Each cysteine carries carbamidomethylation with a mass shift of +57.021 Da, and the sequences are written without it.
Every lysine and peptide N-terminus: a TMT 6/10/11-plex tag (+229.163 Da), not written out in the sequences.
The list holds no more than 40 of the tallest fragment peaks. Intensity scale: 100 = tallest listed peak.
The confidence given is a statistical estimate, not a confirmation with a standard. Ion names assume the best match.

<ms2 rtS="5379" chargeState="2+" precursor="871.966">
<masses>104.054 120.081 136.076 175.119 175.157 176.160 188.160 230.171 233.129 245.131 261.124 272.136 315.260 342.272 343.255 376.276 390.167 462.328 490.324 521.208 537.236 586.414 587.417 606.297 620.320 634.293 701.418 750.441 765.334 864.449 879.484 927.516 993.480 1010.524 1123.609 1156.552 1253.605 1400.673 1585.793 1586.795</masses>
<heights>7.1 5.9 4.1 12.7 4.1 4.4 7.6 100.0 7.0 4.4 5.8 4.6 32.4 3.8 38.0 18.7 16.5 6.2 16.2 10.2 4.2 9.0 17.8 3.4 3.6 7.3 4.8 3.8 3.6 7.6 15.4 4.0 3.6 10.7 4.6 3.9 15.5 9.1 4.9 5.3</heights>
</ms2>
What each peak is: 175.119 y1 | 620.320 y5 | 864.449 y7 | 993.480 y8 | 1156.552 y9 | 1253.605 y10 | 1400.673 y11 | 343.255 b1 | 490.324 b2 | 750.441 b4 | 879.484 b5 | 1010.524 b6 | 1123.609 b7 | 272.136 y2-NH3 | 315.260 a1 | 462.328 a2 | 233.129 internal PY-CO | 245.131 internal FP | 261.124 internal PY | 390.167 internal PYE | 521.208 internal PYEM | 537.236 internal FPYE | 634.293 internal PYEML | 765.334 internal PYEMLM | 104.054 M immonium | 120.081 F immonium | 136.076 Y immonium | 230.171 whole tag
Possible peptides:
1. IFPYEMLMVTNR	0.99
Chemical formula: C77[13C]4H128N17[15N]O20S2 | Calculated monoisotopic mass: 1741.9098 Da | Explained intensity: 81% | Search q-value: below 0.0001 | Protein's organism: Mus musculus

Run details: The sample comes from Mus musculus. Sample details: material: skeletal muscle. Proteins were digested with trypsin. The mass spectrometer was Q Exactive HF.